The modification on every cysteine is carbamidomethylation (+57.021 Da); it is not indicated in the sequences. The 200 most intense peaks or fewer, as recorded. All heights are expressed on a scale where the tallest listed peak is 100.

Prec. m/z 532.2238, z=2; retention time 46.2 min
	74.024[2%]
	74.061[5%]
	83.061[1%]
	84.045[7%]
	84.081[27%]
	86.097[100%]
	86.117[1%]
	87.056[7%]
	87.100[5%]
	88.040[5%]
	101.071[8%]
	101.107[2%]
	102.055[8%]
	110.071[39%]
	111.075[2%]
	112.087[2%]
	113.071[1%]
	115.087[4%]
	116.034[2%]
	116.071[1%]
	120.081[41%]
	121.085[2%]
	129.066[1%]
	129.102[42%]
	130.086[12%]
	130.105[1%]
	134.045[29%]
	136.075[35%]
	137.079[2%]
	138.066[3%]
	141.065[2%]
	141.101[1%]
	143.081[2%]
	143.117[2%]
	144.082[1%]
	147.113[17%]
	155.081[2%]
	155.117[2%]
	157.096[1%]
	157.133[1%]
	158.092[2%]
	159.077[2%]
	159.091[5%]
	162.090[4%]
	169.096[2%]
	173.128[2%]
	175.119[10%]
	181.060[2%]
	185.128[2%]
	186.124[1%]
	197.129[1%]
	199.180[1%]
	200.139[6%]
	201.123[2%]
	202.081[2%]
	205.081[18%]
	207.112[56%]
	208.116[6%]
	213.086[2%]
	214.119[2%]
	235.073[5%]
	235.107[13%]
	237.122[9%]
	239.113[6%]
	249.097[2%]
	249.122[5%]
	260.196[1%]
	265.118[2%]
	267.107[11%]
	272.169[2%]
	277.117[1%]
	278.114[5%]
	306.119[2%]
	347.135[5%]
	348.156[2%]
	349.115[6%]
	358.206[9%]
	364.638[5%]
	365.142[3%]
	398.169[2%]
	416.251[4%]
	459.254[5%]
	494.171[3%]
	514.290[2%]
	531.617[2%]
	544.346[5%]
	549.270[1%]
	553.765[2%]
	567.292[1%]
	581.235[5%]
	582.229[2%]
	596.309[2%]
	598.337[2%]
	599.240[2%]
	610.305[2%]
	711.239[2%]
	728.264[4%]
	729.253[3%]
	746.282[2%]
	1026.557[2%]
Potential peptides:
1. SFYNSM[Oxidation]IAD, almost certain, 99%
Modified residues: oxidation on M6; Calculated monoisotopic mass: 1062.4328 Da; Error: +0.2 ppm; Explained intensity: 52%; Source protein: Large ribosomal subunit protein uL4 C-terminal domain-containing protein (PANT1444_LOCUS7470, A0A7S0EDW9); Stretches of unproven order: S1-F2, N4-S5
Marked peaks:
86.10 Imm-L/I
87.06 Imm-N
87.10 Imm-L/I 13C
88.04 Imm-D
116.03 y1-H2O
120.08 Imm-F
121.09 Imm-F 13C
134.05 y1
136.08 Imm-Y
137.08 Imm-Y 13C
157.13 internal-IA-CO
185.13 internal-IA
202.08 internal-NS
205.08 y2
207.11 a2
208.12 a2 13C
235.07 internal-SM[Oxidation]
235.11 b2
278.11 internal-YN
347.14 internal-YNS-H2O
348.16 internal-SM[Oxidation]I
349.12 internal-NSM[Oxidation]
365.14 internal-YNS
398.17 b3
581.24 b5-H2O
599.24 b5
728.26 b6-H2O
729.25 b6-NH3
746.28 b6

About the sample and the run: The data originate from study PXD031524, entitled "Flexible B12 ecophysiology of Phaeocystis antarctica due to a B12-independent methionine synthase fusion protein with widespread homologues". Organism of origin: Phaeocystis antarctica. Digest: trypsin. MS instrument: Q Exactive.